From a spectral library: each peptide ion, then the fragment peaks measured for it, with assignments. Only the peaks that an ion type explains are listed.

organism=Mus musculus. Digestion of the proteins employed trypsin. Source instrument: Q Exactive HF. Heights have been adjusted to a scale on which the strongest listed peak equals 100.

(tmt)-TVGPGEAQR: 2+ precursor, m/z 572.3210
101.072	13	imm. Q
102.055	15	imm. E
112.087	16	imm. R-NH3
155.082	13	int. GP
158.093	23	y1-NH3
175.119	94	y1
200.103	8	int. AQ
230.171	100	whole tag
284.125	16	int. PGE
286.152	12	y2-NH3
303.178	9	y2
303.223	25	a1
331.218	59	b1
341.146	6	int. GPGE
355.161	11	int. PGEA
357.188	7	y3-NH3
374.215	38	y3
402.293	17	a2
412.276	4	b2-H2O
430.287	26	b2
487.308	53	b3
640.306	8	y6-NH3
641.383	33	b5
657.333	20	y6
697.327	17	y7-NH3
714.354	33	y7
742.431	25	a6
770.427	57	b6
841.465	17	b7
Estimated probability: 99%

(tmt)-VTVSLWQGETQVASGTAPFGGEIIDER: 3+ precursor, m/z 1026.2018
101.072	14	imm. Q
120.081	6	imm. F
141.102	5	int. AP-CO
159.077	6	int. AS
159.092	48	imm. W
169.097	8	int. AP
175.119	30	y1
186.087	7	int. QG
187.072	9	int. GE
212.103	8	int. TQ-H2O
230.114	20	int. TQ
230.170	29	whole tag
244.093	6	int. GGE
287.135	10	y2-NH3
301.244	7	a1
304.162	89	y2
315.129	5	int. QGE
315.146	11	int. WQ
329.182	6	int. TQV
329.239	14	b1
419.189	9	y3
430.287	16	b2
488.215	14	int. PFGGE
529.356	24	b3
598.377	15	b4-H2O
601.299	8	int. PFGGEI
616.388	53	b4
645.357	10	y5
701.478	10	a5
711.461	29	b5-H2O
729.472	100	b5
887.558	10	a6
888.444	14	y8
915.552	41	b6
1035.513	7	y9
1043.611	26	b7
1100.632	12	b8
1132.566	45	y10
1203.599	8	y11
1229.675	12	b9
1361.668	8	y13
1448.705	7	y14
1519.738	8	y15
Estimated probability: 99%

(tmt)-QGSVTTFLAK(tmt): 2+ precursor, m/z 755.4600
120.081	8	imm. F
230.171	100	whole tag
330.234	11	a1
358.229	14	b1
376.276	40	y1
415.251	6	b2
447.314	24	y2
474.289	6	a3
502.283	18	b3
543.373	5	y3-NH3
560.398	9	y3
573.358	7	a4
601.351	9	b4
702.394	8	b5
707.467	6	y4
785.436	6	b6-H2O
803.448	10	b6
808.516	5	y5
909.562	5	y6
922.525	5	a7
932.506	5	b7-H2O
950.517	8	b7
1063.600	6	b8
1152.689	4	y9
Estimated probability: 99%

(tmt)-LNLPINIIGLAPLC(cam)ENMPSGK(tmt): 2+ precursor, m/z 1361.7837
133.043	1	imm. C(cam)
183.149	9	int. LP-CO
200.140	4	int. NL-CO
211.145	7	int. LP
228.135	5	int. NL
230.171	63	whole tag
290.081	1	int. C(cam)E
315.260	14	a1
325.187	20	int. NLP
343.255	31	b1
371.176	6	int. PLC(cam)
376.277	11	y1
398.241	2	int. NIIG
404.125	6	int. C(cam)EN
429.304	11	a2
433.298	14	y2
438.271	11	int. NLPI
457.298	100	b2
500.220	5	int. PLC(cam)E
520.331	5	y3
542.388	44	a3
551.357	2	int. PINII
570.383	59	b3
599.373	5	y4-H2O
608.379	3	int. PINIIG
614.260	6	int. PLC(cam)EN
617.383	81	y4
667.435	10	b4
745.302	3	int. PLC(cam)ENM
748.424	15	y5
752.525	7	a5
780.522	12	b5
862.468	8	y6
866.573	6	a6
877.536	3	b6-NH3
894.564	35	b6
979.652	5	a7
991.510	3	y7
1007.649	15	b7
1120.730	5	b8
1151.541	5	y8
1177.749	10	b9
1262.843	3	a10
1290.836	4	b10
1344.653	3	y10-NH3
1432.708	4	y11
1602.812	2	y13
Estimated probability: 99%

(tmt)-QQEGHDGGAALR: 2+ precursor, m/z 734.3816
110.072	13	imm. H
112.088	4	imm. R-NH3
158.093	7	y1-NH3
173.056	7	int. DG
175.119	46	y1
186.087	4	int. GGA
230.171	43	whole tag
257.124	7	int. GGAA
271.177	8	y2-NH3
288.204	4	y2
330.234	20	a1
342.214	7	y3-NH3
358.229	27	b1
359.238	4	y3
458.293	7	a2
462.723	17	b6++
486.288	15	b2
487.297	4	y5
491.234	14	b7++
510.739	7	b8-H2O++
519.745	39	b8++
527.295	4	y6-NH3
544.321	100	y6
555.263	18	b9++
587.336	9	a3
590.783	4	b10++
615.331	16	b3
659.349	10	y7
672.352	18	b4
725.867	5	p-NH3++
781.418	7	a5
796.406	4	y8
809.413	7	b5
853.430	19	y9
924.440	16	b6
982.473	7	y10
1038.480	5	b8
1093.507	6	y11-NH3
1109.521	7	b9
1110.527	10	y11
Estimated probability: 99%

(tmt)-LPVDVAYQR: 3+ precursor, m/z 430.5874
101.072	4	imm. Q
112.087	2	imm. R-NH3
136.076	31	imm. Y
158.093	5	y1-NH3
169.134	4	int. PV-CO
175.119	25	y1
187.108	10	int. VD-CO
197.129	2	int. PV
207.113	9	int. AY-CO
215.103	5	int. VD
230.171	46	whole tag
235.108	3	int. AY
286.152	12	y2-NH3
292.130	5	int. YQ
303.178	11	y2
312.156	6	int. PVD
315.260	26	a1
343.255	100	b1
440.308	6	b2
449.215	5	y3-NH3
466.242	25	y3
511.382	5	a3
520.252	2	y4-NH3
537.279	35	y4
539.377	12	b3
636.348	9	y5
654.404	54	b4
751.375	7	y6
753.474	2	b5
Estimated probability: 99%